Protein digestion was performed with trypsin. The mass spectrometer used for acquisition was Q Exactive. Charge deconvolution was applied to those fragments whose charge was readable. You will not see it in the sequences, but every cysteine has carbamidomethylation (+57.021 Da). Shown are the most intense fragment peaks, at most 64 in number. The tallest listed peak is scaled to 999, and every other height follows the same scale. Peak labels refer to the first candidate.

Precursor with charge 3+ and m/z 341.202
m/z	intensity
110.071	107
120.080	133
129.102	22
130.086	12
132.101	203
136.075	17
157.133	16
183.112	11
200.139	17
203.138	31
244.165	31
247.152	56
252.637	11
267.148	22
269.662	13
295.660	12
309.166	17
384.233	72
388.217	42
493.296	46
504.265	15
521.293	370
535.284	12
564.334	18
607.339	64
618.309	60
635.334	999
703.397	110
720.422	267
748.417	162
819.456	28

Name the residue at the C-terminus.
Residue: leucine or isoleucine (L/I).

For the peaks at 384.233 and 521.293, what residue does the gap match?
The observed gap, 137.060, agrees with the residue mass of histidine (H), 137.059.

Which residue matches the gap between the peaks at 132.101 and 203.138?
It works out to 71.037, which fits alanine (A) (residue mass 71.037).

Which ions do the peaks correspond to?
132.101 → y1
203.138 → y2
384.233 → b3
521.293 → b4
635.334 → b5
748.417 → b6
819.456 → b7
504.265 → b4-NH3
252.637 → b4-NH3(2+)
618.309 → b5-NH3
309.166 → b5-H2O(2+)
493.296 → a4
607.339 → a5
720.422 → a6
110.071 → H immonium

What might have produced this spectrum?
RINHNIAAL [confident]

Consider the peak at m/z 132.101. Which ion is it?
The annotation at m/z 132.101 is y1, which stands for the last residue (L), charge 1+.